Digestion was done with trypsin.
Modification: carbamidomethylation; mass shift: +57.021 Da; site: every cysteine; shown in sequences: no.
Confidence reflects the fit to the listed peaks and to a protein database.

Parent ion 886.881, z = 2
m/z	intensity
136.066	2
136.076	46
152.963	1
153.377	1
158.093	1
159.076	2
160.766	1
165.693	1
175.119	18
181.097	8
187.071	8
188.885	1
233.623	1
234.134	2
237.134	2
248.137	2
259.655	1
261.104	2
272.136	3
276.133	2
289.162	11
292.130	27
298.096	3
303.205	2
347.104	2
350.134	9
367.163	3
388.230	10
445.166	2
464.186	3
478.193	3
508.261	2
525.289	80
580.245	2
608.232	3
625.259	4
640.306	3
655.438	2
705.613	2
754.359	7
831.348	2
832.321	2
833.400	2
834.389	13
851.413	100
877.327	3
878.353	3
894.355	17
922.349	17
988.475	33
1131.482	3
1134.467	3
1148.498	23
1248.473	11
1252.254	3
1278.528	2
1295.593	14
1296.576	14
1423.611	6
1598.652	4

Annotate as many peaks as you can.
m/z 136.076: imm(Y)
m/z 158.093: y1-NH3
m/z 159.076: a2
m/z 175.119: y1
m/z 187.071: b2
m/z 237.134: internal HV
m/z 248.137: internal QF-CO
m/z 272.136: y2-NH3
m/z 276.133: internal QF
m/z 289.162: y2
m/z 292.130: internal YQ
m/z 298.096: internal CH
m/z 350.134: b3
m/z 388.230: y3
m/z 445.166: internal FCH
m/z 464.186: internal HPND
m/z 478.193: b4
m/z 508.261: y4-NH3
m/z 525.289: y4
m/z 608.232: b5-NH3
m/z 625.259: b5
m/z 754.359: y6
m/z 833.400: y7-H2O
m/z 834.389: y7-NH3
m/z 851.413: y7
m/z 894.355: a7
m/z 922.349: b7
m/z 988.475: y8
m/z 1131.482: y9-NH3
m/z 1148.498: y9
m/z 1248.473: b10
m/z 1598.652: b13

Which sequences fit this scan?
- GEYQFCHPNDHVNR (prob. 99%)

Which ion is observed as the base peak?
That's y7 at m/z 851.413, in other words the last 7 residues (PNDHVNR), charge 1+.

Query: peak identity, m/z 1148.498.
You are looking at y9 at m/z 1148.498, which corresponds to the last 9 residues (CHPNDHVNR), charge 1+.